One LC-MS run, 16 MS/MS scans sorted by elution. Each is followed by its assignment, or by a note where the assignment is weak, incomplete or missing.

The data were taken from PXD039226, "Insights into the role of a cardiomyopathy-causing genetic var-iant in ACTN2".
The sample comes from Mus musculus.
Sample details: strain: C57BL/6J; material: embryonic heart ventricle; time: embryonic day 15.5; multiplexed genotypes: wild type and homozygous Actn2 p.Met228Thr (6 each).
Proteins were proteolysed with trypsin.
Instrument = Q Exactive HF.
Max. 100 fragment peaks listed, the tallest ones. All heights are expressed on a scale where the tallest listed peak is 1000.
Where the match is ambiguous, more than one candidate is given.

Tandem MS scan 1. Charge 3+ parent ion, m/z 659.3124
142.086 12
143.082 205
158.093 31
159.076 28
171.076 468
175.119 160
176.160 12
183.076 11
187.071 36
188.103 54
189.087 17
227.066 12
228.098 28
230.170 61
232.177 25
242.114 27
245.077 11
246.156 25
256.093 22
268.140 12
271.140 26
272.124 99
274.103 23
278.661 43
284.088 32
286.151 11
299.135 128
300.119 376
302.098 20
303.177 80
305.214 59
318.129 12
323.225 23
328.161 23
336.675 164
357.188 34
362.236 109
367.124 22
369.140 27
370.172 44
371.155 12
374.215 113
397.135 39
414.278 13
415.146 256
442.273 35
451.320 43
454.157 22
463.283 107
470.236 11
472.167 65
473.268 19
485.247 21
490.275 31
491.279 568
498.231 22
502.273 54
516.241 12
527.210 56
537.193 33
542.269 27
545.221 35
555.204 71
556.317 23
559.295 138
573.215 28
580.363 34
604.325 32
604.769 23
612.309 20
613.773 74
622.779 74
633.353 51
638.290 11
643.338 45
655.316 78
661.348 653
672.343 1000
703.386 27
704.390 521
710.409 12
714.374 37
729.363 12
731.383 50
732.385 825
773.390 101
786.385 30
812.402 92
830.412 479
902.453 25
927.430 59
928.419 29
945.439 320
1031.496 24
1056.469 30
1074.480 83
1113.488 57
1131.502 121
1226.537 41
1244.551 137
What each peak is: -
Proposed sequence: no reliable match

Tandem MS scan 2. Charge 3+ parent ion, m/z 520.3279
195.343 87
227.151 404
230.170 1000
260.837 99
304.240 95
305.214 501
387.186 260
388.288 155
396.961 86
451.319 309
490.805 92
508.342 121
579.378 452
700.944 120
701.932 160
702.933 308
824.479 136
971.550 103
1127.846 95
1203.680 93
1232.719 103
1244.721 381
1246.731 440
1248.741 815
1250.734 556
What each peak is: 305.21 (tag ion), 579.38 (y(3)), 451.32 (y(1)), 508.34 (y(2)), 490.81 (b(4)++)
Proposed sequence: (+304.21)-GK(+304.21)ADAGK(+304.21) [moderate]

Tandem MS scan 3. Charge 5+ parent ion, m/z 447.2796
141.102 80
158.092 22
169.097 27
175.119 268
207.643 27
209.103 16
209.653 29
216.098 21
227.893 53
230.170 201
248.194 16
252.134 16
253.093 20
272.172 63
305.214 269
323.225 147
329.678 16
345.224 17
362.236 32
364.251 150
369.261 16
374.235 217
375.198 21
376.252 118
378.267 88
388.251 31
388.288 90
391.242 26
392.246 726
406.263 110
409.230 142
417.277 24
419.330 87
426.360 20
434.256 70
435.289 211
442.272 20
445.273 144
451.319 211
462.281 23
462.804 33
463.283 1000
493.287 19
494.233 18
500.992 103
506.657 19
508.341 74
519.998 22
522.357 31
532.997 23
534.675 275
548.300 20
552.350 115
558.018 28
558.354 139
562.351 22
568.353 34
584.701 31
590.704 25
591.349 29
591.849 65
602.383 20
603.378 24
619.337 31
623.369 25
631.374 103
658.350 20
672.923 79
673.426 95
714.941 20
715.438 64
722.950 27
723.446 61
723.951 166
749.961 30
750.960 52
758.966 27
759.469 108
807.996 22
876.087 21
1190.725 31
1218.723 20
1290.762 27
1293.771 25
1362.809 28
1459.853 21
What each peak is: -
Proposed sequence: not identified

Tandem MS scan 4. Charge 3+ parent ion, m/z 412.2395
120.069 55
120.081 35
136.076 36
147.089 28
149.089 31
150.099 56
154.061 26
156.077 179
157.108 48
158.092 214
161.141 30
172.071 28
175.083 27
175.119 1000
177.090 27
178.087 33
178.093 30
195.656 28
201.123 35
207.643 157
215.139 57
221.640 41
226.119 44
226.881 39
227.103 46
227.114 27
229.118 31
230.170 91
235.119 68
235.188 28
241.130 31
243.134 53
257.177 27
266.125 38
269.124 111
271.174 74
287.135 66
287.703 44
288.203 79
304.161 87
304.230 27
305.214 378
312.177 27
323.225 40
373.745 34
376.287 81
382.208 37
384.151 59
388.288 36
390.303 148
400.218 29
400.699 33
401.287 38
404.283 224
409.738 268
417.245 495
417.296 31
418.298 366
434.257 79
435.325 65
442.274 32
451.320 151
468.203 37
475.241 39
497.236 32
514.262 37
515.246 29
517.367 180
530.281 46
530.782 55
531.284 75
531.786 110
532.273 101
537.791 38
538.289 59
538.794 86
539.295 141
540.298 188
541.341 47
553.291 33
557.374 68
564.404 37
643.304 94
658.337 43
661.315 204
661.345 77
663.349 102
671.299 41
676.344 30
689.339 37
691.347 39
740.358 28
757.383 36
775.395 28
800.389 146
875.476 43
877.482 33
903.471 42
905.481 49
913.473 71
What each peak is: 175.12 (y(1)), 417.25 (y(3)), 305.21 (tag ion), 418.30 (b(1)), 409.74 (b(4)++), 158.09 (y(1)-NH3), 661.32 (y(5)), 390.30 (a(1)), 800.39 (y(6)-NH3), 532.27 (y(4)), 643.30 (y(5)-H2O), 304.16 (y(2)), 557.37 (b(2)-NH3), 287.14 (y(2)-NH3), 215.14 (int. LE-CO), 243.13 (int. LE), 157.11 (y(1)-H2O), 287.70 (b(2)++), 514.26 (y(4)-H2O), 201.12 (int. DL-CO), 400.70 (y(6)-NH3++), 229.12 (int. DL), 400.22 (y(3)-NH3), 515.25 (y(4)-NH3)
Proposed sequence: (+304.21)-LREDLER [strong]

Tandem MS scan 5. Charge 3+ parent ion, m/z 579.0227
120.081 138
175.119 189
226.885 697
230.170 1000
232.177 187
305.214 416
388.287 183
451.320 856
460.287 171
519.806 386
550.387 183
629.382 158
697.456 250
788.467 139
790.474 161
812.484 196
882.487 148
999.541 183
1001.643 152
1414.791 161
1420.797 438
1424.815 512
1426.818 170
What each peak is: 451.32 (y(1)), 305.21 (tag ion), 519.81 (b(4)++), 697.46 (y(3)), 812.48 (y(4)), 550.39 (y(2)), 120.08 (F immonium)
Proposed sequence: (+304.21)-K(+304.21)GEDFVK(+304.21) [strong]

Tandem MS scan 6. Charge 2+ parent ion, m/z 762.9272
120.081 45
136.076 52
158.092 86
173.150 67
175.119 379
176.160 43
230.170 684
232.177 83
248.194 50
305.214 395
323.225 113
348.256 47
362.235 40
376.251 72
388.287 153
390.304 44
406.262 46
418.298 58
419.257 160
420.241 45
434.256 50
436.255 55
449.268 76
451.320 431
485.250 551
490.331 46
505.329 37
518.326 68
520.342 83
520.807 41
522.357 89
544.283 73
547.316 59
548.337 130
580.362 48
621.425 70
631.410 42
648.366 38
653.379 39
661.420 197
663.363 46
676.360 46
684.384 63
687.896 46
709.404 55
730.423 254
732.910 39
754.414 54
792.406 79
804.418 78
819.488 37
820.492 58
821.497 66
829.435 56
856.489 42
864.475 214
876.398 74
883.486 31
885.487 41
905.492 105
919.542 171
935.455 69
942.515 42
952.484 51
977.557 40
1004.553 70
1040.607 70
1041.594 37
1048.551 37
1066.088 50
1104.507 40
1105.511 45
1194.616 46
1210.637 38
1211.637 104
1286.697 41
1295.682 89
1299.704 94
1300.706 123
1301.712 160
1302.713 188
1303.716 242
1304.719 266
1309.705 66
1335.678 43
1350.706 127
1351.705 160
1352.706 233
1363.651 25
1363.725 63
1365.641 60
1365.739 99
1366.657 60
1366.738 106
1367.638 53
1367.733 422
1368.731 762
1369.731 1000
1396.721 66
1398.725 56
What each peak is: -
Proposed sequence: no confident match

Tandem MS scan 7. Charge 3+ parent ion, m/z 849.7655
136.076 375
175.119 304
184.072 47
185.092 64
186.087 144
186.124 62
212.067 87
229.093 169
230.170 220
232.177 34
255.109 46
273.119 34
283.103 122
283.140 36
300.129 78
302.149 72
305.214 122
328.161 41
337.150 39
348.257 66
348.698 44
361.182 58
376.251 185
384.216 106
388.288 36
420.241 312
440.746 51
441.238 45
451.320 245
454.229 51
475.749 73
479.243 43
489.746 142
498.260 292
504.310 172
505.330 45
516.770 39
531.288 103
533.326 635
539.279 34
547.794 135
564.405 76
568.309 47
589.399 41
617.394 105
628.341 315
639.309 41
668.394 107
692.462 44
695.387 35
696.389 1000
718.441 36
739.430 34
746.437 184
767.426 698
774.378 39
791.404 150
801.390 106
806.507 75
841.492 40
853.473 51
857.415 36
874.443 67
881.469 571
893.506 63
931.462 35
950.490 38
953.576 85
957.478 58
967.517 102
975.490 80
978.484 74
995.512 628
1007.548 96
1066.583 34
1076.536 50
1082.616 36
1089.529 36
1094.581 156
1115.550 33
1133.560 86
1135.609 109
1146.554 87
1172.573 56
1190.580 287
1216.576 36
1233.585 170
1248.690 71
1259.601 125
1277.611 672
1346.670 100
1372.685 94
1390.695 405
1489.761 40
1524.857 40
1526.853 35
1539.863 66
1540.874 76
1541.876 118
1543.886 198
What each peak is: -
Proposed sequence: no peptide assigned
Seems to contain ions of: (+304.21)-AQLEFNQIK(+304.21) [z=2] - 451.32 (y(1)), 504.31 (b(2)), 564.41 (y(2)), 617.39 (b(3)), 692.46 (y(3)), 746.44 (b(4)), 806.51 (y(4)), 893.51 (b(5)), 953.58 (y(5)), 1007.55 (b(6)), 1082.62 (y(6)), 1135.61 (b(7)), 1248.69 (b(8))

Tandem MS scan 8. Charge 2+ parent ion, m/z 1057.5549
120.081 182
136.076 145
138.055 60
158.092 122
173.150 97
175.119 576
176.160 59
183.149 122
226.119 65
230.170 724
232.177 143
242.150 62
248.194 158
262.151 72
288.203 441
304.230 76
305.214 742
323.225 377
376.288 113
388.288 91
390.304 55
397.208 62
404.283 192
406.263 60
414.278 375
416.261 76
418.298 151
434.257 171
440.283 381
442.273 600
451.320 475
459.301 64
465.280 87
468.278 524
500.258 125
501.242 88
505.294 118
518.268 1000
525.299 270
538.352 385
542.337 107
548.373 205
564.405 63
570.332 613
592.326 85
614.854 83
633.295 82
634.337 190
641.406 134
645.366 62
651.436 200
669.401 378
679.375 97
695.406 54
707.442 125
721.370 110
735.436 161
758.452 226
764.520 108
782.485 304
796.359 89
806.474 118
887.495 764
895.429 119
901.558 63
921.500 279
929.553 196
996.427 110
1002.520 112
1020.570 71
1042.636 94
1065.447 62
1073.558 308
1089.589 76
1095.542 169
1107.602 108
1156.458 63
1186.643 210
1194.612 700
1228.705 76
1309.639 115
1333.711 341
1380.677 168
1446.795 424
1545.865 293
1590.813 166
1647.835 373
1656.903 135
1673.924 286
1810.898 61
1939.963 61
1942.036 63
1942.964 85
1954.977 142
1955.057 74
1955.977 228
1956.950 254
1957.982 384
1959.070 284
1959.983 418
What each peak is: -
Proposed sequence: no reliable match

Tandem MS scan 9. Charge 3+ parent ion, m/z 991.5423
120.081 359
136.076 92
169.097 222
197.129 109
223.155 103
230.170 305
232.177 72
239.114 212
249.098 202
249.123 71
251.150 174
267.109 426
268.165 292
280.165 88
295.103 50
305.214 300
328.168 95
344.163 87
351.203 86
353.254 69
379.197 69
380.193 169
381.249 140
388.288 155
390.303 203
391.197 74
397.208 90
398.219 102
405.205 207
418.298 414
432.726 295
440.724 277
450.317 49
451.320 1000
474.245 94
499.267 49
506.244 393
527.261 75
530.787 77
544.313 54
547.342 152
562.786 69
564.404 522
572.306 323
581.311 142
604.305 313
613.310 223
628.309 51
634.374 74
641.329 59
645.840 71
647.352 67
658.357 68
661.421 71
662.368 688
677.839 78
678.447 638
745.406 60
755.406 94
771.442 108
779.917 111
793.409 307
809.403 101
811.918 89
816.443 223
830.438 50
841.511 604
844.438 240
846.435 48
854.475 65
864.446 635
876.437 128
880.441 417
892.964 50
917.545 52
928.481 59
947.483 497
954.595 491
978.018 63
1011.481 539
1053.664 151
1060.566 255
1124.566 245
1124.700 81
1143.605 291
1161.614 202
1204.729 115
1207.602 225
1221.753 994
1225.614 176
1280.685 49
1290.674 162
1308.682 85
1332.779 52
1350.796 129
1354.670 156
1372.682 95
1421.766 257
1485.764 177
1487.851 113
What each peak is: 451.32 (y(1)), 1221.75 (y(8)), 662.37 (b(3)), 678.45 (y(3)), 864.45 (b(5)), 841.51 (y(4)), 1011.48 (b(6)), 564.40 (y(2)), 947.48 (b(6)-CH4SO), 954.60 (y(5)), 267.11 (int. HE), 418.30 (b(1)), 120.08 (F immonium), 793.41 (b(4)), 305.21 (tag ion), 268.17 (int. PAV), 1421.77 (b(10)-CH4SO), 1060.57 (b(7)-CH4SO), 1124.57 (b(7)), 1207.60 (b(8)-H2O), 169.10 (int. PA), 239.11 (int. HE-CO), 390.30 (a(1)), 249.10 (int. HE-H2O), 1161.61 (b(8)-CH4SO), 1485.76 (b(10)), 1225.61 (b(8)), 251.15 (int. LH), 380.19 (int. LHE), 1354.67 (b(9)-H2O), 547.34 (b(2)), 1053.66 (y(6)), 381.25 (int. PAVL), 1350.80 (y(9)), 876.44 (b(12)++), 1204.73 (y(8)-NH3), 1487.85 (y(10)), 223.16 (int. LH-CO), 398.22 (int. FLH), 1372.68 (b(9)), 136.08 (Y immonium), 397.21 (int. EPAV), 811.92 (b(11)++), 1308.68 (b(9)-CH4SO), 1124.70 (y(7)), 527.26 (int. FLHE), 634.37 (a(3)), 391.20 (int. LYN), 661.42 (y(3)-NH3), 249.12 (int. TF), 658.36 (int. PAVLYN), 544.31 (int. PAVLY), 1332.78 (y(9)-H2O), 499.27 (int. TFLH), 846.44 (b(5)-H2O)
Proposed sequence: (+304.21)-IEDMAM(+15.99)LTFLHEPAVLYNLK(+304.21) [moderate]; else (+304.21)-IEDM(+15.99)AMLTFLHEPAVLYNLK(+304.21) [very weak]
The doubt is over which residue is modified.

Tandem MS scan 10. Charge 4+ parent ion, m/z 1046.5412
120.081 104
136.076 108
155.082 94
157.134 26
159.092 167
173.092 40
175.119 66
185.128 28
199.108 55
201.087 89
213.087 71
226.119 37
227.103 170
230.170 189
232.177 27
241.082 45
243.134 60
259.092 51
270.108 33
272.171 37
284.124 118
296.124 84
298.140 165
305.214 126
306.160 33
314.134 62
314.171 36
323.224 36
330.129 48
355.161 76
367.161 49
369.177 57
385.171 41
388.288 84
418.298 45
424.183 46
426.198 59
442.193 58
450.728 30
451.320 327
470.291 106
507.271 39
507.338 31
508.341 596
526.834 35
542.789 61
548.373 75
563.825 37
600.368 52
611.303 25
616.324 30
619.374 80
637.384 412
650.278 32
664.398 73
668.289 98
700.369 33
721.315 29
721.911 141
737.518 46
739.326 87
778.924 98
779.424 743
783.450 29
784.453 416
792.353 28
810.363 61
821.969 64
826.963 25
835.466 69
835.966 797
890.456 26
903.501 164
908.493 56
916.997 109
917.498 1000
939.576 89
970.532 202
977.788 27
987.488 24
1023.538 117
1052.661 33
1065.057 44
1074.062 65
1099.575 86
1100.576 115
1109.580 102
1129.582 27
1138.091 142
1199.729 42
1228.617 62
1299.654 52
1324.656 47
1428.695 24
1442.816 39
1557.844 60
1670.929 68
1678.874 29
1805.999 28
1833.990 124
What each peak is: -
Proposed sequence: not identified

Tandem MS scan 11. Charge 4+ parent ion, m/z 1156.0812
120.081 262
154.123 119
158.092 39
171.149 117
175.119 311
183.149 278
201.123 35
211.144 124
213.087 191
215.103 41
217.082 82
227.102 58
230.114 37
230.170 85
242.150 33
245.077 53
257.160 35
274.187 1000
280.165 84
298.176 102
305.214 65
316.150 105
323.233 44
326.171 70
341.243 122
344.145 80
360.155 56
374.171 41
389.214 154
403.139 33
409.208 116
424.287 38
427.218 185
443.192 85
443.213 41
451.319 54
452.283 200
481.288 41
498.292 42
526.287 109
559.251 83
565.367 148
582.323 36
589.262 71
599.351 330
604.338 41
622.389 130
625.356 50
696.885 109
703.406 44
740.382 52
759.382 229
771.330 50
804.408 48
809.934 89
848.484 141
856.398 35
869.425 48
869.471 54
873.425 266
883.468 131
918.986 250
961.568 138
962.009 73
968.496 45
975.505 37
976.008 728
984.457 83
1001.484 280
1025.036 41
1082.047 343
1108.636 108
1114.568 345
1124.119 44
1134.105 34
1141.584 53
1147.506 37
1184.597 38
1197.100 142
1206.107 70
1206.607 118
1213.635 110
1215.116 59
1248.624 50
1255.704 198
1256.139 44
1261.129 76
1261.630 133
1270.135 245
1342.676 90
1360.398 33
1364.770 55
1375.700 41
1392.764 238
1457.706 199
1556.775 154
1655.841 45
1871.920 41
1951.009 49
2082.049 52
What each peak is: -
Proposed sequence: unidentified

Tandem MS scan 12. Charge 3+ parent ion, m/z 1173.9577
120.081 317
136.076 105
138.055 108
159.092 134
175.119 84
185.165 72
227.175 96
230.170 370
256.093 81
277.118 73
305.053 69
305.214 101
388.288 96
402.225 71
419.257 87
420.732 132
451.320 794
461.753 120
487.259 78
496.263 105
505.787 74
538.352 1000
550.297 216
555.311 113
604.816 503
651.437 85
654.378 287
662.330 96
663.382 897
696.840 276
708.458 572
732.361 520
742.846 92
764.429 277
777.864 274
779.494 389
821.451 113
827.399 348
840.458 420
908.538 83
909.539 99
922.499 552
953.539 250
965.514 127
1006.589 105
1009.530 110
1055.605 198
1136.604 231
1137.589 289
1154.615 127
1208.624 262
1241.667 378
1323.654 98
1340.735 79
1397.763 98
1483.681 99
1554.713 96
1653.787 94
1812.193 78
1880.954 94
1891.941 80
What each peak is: -
Proposed sequence: no reliable match

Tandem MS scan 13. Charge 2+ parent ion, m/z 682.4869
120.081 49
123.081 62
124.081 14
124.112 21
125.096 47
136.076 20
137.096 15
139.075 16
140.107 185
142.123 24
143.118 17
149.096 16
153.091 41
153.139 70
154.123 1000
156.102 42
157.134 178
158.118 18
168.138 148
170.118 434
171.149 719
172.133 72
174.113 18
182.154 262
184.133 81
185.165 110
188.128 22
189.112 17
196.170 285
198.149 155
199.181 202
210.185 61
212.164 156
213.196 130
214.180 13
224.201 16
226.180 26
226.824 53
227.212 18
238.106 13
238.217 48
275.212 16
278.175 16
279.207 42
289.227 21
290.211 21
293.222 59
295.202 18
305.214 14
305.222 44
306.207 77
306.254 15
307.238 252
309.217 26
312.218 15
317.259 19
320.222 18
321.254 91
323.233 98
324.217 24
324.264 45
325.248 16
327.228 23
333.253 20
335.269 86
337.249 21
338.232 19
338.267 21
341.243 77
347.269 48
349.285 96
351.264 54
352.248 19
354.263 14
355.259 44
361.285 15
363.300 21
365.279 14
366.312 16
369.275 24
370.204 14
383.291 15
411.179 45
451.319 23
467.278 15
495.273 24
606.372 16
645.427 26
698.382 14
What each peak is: -
Proposed sequence: unassigned

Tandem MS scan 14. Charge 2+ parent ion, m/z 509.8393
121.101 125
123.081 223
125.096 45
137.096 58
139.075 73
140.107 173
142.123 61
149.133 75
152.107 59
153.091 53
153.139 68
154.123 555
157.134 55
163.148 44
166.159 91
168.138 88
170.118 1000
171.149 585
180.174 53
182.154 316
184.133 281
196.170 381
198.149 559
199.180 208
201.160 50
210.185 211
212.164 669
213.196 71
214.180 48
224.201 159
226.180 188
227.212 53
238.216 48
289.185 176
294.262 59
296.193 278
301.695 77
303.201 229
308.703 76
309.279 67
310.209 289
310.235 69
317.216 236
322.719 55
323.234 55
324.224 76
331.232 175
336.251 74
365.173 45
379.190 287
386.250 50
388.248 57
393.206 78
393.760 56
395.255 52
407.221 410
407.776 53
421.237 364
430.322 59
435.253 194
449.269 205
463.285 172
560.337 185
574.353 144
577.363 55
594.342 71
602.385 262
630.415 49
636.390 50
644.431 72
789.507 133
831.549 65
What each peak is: -
Proposed sequence: none found

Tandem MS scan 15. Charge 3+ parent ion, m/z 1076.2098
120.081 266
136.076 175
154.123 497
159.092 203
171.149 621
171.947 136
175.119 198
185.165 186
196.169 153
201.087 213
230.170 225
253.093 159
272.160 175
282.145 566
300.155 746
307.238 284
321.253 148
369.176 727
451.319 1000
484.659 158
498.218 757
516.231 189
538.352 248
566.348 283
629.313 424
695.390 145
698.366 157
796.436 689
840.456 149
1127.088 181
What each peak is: -
Proposed sequence: not identified

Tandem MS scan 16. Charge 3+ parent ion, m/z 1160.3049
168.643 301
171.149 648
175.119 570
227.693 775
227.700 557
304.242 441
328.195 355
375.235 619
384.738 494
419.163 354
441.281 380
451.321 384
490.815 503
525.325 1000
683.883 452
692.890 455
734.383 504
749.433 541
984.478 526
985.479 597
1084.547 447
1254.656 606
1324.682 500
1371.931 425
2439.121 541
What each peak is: -
Proposed sequence: not identified